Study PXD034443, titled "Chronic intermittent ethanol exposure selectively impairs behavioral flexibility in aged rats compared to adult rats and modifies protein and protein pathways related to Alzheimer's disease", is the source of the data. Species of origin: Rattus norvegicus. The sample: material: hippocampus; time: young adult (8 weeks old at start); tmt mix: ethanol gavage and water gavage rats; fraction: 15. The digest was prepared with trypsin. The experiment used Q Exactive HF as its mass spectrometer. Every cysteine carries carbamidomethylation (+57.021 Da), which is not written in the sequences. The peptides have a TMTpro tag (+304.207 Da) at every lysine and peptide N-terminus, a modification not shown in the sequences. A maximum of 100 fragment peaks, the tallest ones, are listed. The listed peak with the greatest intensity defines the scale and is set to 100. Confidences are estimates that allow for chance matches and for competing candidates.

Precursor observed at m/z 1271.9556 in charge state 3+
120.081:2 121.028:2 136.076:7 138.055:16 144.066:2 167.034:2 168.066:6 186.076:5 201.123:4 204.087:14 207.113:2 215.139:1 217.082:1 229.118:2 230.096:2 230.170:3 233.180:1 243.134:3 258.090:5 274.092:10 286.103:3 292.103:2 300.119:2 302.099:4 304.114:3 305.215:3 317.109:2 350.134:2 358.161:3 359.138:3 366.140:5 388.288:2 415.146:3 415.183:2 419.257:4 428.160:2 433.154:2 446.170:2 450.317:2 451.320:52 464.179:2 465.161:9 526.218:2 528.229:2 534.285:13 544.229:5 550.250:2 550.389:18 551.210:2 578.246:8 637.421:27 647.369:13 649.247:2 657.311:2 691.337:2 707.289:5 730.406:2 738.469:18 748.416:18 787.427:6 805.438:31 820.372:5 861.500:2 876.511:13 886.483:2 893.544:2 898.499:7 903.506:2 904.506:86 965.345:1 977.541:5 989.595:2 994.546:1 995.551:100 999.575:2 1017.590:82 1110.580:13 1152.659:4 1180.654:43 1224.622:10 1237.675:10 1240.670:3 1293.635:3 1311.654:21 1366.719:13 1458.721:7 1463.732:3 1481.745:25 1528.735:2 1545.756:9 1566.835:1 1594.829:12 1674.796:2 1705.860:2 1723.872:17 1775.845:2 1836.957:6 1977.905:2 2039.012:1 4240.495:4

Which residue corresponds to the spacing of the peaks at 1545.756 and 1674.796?
A gap of 129.040 fits glutamate (E), residue mass 129.043.

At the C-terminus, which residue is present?
K, lysine.

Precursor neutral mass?
First m/z − 1.00728, then × 3: 3812.845 Da.

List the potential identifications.
NDLTGVLYGEDIEISDTESFSNDPCTSVK
Assignment confidence: 99%
Lower-ranked matches: none

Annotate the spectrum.
995.551 y(6) | 904.506 b(6) | 1017.590 b(7) | 451.320 y(1) | 1180.654 b(8) | 805.438 b(5) | 637.421 y(3) | 1481.745 b(11) | 1311.654 y(9) | 748.416 b(4) | 738.469 y(4) | 550.389 y(2) | 1723.872 b(13) | 647.369 b(3) | 876.511 a(6) | 534.285 b(2) | 1110.580 y(7) | 1366.719 b(10) | 1594.829 b(12) | 1237.675 b(9) | 1224.622 y(8) | 465.161 int YGED | 1545.756 y(11) | 136.076 imm Y | 898.499 y(5) | 1458.721 y(10) | 1836.957 b(14) | 787.427 b(5)-18 | 258.090 int PC | 977.541 y(6)-18 | 1152.659 a(8) | 419.257 b(1) | 201.123 int IS | 302.099 int GED | 358.161 int EDI | 359.138 int PCT | 1463.732 b(11)-18 | 1293.635 y(9)-18 | 305.215 tag ion | 286.103 int SDT-18 | 243.134 int IE | 304.114 int SDT | 120.081 imm F | 1674.796 y(12) | 317.109 int SND | 989.595 a(7) | 1977.905 y(15) | 230.096 int PC-28 | 999.575 b(7)-18 | 464.179 int FSND | 415.183 int GEDI | 1775.845 y(13) | 229.118 int DL | 1705.860 b(13)-18 | 730.406 b(4)-18 | 446.170 int PCTS | 350.134 int YGE | 433.154 int SDTE | 1528.735 y(11)-17 | 217.082 int DT | 2039.012 b(16) | 215.139 int LT | 1566.835 a(12)

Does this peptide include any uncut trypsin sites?
No missed cleavages.

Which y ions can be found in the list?
y1, y2, y3, y4, y5, y6, y7, y8, y9, y10, y11, y12, y13 and y15.